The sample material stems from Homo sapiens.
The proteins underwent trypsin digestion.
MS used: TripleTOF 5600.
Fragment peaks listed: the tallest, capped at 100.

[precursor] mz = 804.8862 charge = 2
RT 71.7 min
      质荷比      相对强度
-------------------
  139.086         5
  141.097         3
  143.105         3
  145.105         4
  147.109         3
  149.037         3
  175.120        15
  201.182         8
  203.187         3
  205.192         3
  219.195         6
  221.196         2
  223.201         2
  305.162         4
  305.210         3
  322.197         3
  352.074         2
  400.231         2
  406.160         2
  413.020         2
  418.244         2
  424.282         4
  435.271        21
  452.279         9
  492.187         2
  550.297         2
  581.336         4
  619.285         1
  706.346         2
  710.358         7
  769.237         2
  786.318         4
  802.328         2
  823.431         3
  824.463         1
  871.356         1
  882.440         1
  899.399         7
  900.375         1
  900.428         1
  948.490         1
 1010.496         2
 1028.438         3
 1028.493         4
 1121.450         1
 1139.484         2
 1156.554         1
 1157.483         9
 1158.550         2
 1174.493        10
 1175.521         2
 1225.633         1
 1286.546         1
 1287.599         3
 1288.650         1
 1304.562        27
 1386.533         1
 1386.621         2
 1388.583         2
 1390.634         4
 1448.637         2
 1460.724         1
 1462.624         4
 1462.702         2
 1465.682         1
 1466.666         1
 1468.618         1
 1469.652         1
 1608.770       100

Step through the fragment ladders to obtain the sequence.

The precursor m/z of 804.8862 at charge 2+ translates to a neutral mass of 1607.758 Da.

y series, C-terminal end first, starting from the mass of water plus a proton (19.018):
y1 175.120: +156.102 = R
y3 435.271: +260.151 = possibly F + L/I
y4 550.297: +115.026 = D
y6 786.318: +236.021 = possibly C(+45.99) + S
y7 899.399: +113.081 = L/I
y8 1028.438: +129.039 = E
y9 1157.483: +129.045 = E
Subtract the last y ion from the whole peptide (MH+): 451.28 = F with the terminal +304.21

b ions: N-terminus first, starting mass one proton (1.007):
b1 452.279: +451.272 = F with the terminal +304.21
b3 710.358: +258.079 = perhaps E + E
b4 823.431: +113.073 = L/I
b 1174.493: +351.062 = a gap that this step does not resolve
MH+ minus water minus the last b ion: 416.26 = a gap that this step does not resolve

The steps fix [iTRAQ8plex]-FEEL[236.021 Da]D[260.151 Da]R, where a mass stands for residues that they leave open. Leu and Ile weigh the same, so both are written L.

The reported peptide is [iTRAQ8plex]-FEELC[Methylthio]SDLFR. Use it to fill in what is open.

- C[Methylthio]S: calculated 236.029, observed 236.021
- LF: calculated 260.152, observed 260.151
The peptide's calculated mass is 1607.763 Da.

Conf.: near certain
Interpreted peaks: 175.120 is y(1) | 435.271 is y(3) | 550.297 is y(4) | 786.318 is y(6) | 899.399 is y(7) | 1028.438 is y(8) | 1157.483 is y(9) | 452.279 is b(1) | 710.358 is b(3) | 823.431 is b(4) | 1174.493 is b(7) | 1287.599 is b(8) | 305.162 is y(2)-17 | 418.244 is y(3)-17 | 1139.484 is y(9)-18 | 424.282 is a(1) | 305.210 is cleaved tag